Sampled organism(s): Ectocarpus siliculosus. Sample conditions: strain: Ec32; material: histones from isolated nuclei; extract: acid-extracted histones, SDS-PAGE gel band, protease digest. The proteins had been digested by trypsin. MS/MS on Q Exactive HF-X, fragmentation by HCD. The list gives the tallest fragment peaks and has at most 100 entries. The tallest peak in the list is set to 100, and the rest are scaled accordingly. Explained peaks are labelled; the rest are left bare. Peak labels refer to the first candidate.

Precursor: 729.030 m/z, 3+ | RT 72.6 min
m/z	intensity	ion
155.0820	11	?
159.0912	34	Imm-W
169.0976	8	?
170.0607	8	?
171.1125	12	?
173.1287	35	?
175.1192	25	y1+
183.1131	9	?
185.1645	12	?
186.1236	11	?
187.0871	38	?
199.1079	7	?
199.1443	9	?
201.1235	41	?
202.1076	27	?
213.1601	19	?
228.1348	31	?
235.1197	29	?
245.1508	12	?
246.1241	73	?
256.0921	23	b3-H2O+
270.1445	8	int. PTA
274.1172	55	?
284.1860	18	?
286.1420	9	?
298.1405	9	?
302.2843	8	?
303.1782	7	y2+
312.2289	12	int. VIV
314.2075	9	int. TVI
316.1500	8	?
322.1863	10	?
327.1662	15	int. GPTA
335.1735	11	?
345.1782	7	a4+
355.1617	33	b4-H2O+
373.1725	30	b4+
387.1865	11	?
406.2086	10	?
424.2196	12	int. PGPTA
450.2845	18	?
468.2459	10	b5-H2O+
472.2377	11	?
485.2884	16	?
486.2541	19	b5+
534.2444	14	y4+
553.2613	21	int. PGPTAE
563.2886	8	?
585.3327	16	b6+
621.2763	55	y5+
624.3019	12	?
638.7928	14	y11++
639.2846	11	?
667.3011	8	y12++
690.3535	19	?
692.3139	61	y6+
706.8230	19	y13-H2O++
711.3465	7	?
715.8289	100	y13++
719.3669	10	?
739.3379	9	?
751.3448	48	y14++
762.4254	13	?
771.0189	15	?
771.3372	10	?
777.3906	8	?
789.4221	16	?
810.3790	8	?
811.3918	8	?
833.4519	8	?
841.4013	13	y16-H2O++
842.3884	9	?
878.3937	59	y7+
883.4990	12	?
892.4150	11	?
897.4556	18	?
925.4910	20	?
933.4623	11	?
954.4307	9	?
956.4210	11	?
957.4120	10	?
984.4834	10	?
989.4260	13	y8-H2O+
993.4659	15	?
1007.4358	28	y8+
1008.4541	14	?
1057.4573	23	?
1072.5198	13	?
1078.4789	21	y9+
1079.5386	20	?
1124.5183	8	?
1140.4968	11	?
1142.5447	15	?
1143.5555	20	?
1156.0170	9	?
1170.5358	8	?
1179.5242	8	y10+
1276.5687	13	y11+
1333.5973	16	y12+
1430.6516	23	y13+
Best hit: GDTVIVVAPGPTAEWASC(+57.02)AQR, probability 99%
Mods: carbamidomethylation on C18; Explained intensity: 44%; Bonds covered: 16 of 20; Organism: Ectocarpus siliculosus; Measured neutral mass: 2184.068 Da
Another precursor seems to contribute: DSLAM(+15.99)YNNLVFR/2 at m/z 729.86, with b3+ 316.15, y2+ 322.19, b4+ 387.19, y6+ 762.43, y7+ 925.49, y8+ 1072.52, y9+ 1143.56